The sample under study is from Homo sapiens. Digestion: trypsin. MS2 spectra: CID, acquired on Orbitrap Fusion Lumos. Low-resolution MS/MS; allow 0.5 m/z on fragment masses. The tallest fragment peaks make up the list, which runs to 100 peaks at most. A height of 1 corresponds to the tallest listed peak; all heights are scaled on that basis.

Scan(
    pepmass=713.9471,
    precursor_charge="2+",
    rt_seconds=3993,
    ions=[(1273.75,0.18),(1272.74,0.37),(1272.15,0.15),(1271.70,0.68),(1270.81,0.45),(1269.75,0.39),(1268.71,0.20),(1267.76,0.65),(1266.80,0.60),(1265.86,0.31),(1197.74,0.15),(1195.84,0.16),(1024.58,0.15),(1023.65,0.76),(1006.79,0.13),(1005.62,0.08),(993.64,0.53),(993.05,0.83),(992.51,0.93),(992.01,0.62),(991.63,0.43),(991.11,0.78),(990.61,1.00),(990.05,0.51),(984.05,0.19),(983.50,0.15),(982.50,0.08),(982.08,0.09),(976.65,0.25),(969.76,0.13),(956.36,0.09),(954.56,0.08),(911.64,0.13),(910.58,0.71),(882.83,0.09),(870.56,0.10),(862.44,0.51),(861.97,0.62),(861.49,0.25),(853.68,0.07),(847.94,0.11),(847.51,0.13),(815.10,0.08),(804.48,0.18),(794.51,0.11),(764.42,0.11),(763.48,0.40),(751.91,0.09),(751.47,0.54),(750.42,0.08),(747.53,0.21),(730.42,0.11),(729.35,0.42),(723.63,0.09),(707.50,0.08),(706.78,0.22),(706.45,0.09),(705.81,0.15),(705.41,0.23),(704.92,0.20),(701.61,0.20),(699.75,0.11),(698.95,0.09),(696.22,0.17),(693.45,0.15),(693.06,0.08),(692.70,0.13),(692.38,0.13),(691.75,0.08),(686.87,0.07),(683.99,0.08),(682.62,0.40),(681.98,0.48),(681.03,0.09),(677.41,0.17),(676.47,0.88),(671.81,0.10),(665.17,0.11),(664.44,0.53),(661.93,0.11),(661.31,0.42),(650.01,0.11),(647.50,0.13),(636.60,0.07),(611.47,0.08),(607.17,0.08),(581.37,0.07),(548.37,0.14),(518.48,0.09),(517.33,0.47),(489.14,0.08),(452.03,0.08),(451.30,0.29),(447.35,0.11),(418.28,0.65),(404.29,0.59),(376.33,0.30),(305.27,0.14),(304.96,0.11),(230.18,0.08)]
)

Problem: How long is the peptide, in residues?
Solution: Peptide length = 7 residues.

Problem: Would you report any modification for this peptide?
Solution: Yes, it bears a TMTpro tag on the N-terminus and a TMTpro tag on K7.

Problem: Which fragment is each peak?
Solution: 676.47 is y3; 1023.65 is y6; 910.58 is y5; 404.29 is b1; 751.47 is b4; 664.44 is b3; 517.33 is b2; 763.48 is y4; 376.33 is a1; 451.30 is y1; 976.65 is b6; 704.92 is prec-H2O^2+; 677.41 is y3 iso1; 1024.58 is y6 iso1; 911.64 is y5 iso1; 764.42 is y4 iso1; 518.48 is b2 iso1; 1005.62 is y6-H2O; 636.60 is a3

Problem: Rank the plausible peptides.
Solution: (+304.21)-VIFSPQK(+304.21)
ID confidence: 95%

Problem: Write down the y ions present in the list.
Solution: y1, y3, y4, y5 and y6.